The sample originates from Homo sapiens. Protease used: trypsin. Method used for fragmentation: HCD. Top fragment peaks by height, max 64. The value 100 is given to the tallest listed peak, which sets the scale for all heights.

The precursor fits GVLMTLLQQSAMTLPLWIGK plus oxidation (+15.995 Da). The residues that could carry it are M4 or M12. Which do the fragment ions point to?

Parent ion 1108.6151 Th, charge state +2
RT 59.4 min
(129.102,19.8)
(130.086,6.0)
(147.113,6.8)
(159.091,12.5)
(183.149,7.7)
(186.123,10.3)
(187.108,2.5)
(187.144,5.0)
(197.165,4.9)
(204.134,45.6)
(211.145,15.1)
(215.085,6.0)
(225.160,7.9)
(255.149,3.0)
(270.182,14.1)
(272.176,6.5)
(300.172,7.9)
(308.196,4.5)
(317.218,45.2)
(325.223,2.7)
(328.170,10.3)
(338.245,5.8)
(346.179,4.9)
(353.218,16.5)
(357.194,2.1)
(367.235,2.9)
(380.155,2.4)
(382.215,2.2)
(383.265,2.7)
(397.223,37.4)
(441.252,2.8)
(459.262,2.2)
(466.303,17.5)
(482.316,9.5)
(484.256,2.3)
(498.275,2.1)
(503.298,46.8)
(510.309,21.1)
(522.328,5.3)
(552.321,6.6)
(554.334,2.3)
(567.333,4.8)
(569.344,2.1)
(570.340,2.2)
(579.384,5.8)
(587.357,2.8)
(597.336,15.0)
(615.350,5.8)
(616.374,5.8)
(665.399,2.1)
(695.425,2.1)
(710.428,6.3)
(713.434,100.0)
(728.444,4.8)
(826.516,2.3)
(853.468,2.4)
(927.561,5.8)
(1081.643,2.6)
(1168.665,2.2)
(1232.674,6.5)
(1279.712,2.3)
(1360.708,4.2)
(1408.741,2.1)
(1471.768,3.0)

The evidence from b6 at 615.350, b7 at 728.444 and y11 at 1232.674 fits M12 and not M4. GVLMTLLQQSAM[Oxidation]TLPLWIGK, modified at M12.

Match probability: 99%
Peak identities:
129.10  a2
130.09  y1-NH3
147.11  y1
159.09  immonium W
183.15  int. LP-CO
186.12  y2-H2O
187.11  y2-NH3
204.13  y2
211.15  int. LP
270.18  b3
272.18  int. LW-CO
300.17  int. LW
317.22  y3
328.17  int. LMT-H2O
346.18  int. LMT
357.19  int. WIG
397.22  int. PLW
459.26  int. LMTL
484.26  b5-H2O
503.30  y4
510.31  int. LPLW
567.33  int. PLWIG
587.36  a6
597.34  b6-H2O
615.35  b6
616.37  y5
710.43  b7-H2O
713.43  y6
728.44  b7
826.52  y7
927.56  y8
1081.64  y10-CH4SO
1168.67  y11-CH4SO
1232.67  y11
1471.77  y13-NH3